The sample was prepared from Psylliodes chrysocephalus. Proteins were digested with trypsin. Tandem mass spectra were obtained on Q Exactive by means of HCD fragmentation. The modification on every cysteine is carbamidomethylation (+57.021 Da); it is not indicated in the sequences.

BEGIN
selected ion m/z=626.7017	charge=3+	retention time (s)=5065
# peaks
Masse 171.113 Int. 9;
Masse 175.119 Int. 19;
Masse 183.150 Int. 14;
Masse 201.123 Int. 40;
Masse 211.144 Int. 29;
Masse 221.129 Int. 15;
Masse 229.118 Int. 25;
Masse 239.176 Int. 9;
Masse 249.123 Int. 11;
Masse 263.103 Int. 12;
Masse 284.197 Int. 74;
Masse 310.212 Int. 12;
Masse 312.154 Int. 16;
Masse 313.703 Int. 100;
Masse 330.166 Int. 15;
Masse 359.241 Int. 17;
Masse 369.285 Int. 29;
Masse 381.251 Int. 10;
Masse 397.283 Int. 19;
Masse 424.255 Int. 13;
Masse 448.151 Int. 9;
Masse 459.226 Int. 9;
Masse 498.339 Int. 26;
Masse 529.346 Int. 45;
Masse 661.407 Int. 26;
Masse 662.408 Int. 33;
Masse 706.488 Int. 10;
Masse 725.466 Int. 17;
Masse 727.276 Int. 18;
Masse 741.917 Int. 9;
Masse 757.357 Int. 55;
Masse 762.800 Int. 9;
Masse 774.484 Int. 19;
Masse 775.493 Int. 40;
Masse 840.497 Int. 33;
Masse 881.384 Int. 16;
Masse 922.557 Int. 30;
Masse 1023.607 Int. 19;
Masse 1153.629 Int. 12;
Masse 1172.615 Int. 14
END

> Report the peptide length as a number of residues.
Residue count: 18.

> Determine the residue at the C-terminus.
R, that is, arginine.

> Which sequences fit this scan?
#1 LGLIPLVNSMDVPGILAR | almost certain, 99%

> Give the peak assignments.
171.113 (b2) | 175.119 (y1) | 284.197 (b3) | 310.212 (int. PLV) | 312.154 (int. DVP) | 313.703 (y6++) | 359.241 (y3) | 369.285 (a4) | 381.251 (int. GLIP) | 397.283 (b4) | 424.255 (int. PLVN) | 448.151 (int. NSMD) | 529.346 (y5) | 706.488 (b7) | 725.466 (y7) | 840.497 (y8) | 1153.629 (b11) | 1172.615 (y11)
Probably co-isolated: DLTFLYPLLR (2+), giving 229.118 (b2) | 330.166 (b3) | 498.339 (y4) | 661.407 (y5) | 774.484 (y6)